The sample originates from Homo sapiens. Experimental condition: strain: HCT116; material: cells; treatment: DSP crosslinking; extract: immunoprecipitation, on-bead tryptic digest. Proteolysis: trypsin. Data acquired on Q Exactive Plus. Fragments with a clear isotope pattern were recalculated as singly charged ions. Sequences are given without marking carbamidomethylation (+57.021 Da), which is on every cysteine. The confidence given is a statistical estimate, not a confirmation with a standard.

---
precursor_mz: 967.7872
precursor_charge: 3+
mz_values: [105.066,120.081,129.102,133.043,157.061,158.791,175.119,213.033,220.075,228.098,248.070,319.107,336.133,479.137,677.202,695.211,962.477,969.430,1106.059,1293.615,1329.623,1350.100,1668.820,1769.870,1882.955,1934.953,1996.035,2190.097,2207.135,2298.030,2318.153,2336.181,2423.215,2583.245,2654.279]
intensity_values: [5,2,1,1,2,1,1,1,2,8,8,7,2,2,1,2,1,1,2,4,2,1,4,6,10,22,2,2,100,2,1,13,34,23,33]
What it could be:
1. SCACSEPNILTGGLCFSSTGNFPLRR: fairly confident
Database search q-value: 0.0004
From protein: Meckelin (TMEM67, Q5HYA8)
Residues: 183-208
Protein's organism: Homo sapiens
Neutral mass: 2900.340 Da
Order not shown by the fragments: S1-C2, P7-N8, G12-R25
Peak identities: {"120.08": "imm(F)", "133.04": "imm(C(cam))", "175.12": "y_1", "220.08": "a_2", "248.07": "b_2", "319.11": "b_3", "479.14": "b_4", "677.20": "b_6-H2O", "695.21": "b_6", "1668.82": "y_15", "1769.87": "y_16", "1882.96": "y_17", "1996.04": "y_18", "2190.10": "y_20-NH3", "2207.14": "y_20", "2318.15": "y_21-H2O", "2336.18": "y_21", "2423.22": "y_22", "2583.25": "y_23", "2654.28": "y_24"}